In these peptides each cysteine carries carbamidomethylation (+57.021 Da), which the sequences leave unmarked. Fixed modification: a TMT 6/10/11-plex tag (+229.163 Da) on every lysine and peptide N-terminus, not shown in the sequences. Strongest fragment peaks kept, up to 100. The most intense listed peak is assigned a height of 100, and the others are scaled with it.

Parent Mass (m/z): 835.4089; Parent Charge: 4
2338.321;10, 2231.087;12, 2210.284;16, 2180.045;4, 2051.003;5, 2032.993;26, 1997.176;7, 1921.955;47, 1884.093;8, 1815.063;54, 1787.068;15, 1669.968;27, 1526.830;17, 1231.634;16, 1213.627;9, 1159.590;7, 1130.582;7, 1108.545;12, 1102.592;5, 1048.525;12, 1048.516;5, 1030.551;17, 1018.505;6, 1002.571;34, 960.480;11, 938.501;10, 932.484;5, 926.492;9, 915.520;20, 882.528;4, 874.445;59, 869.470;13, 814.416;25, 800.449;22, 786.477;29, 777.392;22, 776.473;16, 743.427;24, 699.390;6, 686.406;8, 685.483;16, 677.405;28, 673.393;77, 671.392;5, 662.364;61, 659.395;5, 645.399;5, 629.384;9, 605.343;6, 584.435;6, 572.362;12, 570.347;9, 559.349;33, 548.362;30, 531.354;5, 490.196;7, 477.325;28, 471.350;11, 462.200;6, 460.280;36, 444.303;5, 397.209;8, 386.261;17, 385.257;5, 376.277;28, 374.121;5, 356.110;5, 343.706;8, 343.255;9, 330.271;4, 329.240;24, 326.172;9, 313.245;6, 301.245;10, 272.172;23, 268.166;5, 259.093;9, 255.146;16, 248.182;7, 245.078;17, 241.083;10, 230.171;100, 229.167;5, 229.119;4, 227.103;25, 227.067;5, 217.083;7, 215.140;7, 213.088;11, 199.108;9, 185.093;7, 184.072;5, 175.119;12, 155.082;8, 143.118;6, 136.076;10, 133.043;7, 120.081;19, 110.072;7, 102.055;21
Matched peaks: 230.171 whole tag; 673.393 b4+; 662.364 y6+; 874.445 y8+; 1921.955 y15+; 460.280 b2+; 559.349 b3+; 786.477 b5+; 2032.993 y16-H2O+; 814.416 internal PKDED; 329.240 b1+; 272.172 y2+; 777.392 y7+; 102.055 immonium E; 915.520 b6+; 120.081 immonium F; 1030.551 b7+; 255.146 y2-NH3+; 1108.545 y10+; 2231.087 b15+; 175.119 y1+; 136.076 immonium Y; 301.245 a1+; 570.347 internal PKD; 490.196 internal PDGGY; 1159.590 b8+; 699.390 internal EPKD; 605.343 y5+; 374.121 internal EDE; 385.257 y3+; 356.110 internal EDE-H2O; 531.354 a3+; 2051.003 y16+; 645.399 a4+; 2180.045 y17+
Proposed sequence: VMVNLEDEEEPKDEDFSPDGGYIPR [almost certain, 99%]
Modifications: only the fixed ones
Theoretical neutral mass: 3337.6066 Da
Precursor mass error: -0.0 ppm
Intensity explained: 50%
Backbone bonds with an ion: 18 of 24
Source protein: Thioredoxin domain-containing protein 12 (TXNDC12, O95881)
Residues: 90-114
Observed mass: 3337.606 Da
Specificity: one end was not made by the enzyme

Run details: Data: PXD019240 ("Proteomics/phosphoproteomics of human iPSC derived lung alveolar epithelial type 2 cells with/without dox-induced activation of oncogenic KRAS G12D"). The sample material stems from Homo sapiens. Recorded for this sample: strain: iPSC line with NKX2-1 GFP and SFTPC tdTomato reporters; material: iPSC-derived alveolar epithelial type 2 cells; genotype: doxycycline-inducible KRAS G12D in AAVS1; extract: whole proteome; tmt mix: doxycycline vs vehicle. The peptides come from proteins digested with trypsin. The experiment used Q Exactive HF-X as its mass spectrometer. Fragments with a clear isotope pattern were recalculated as singly charged ions.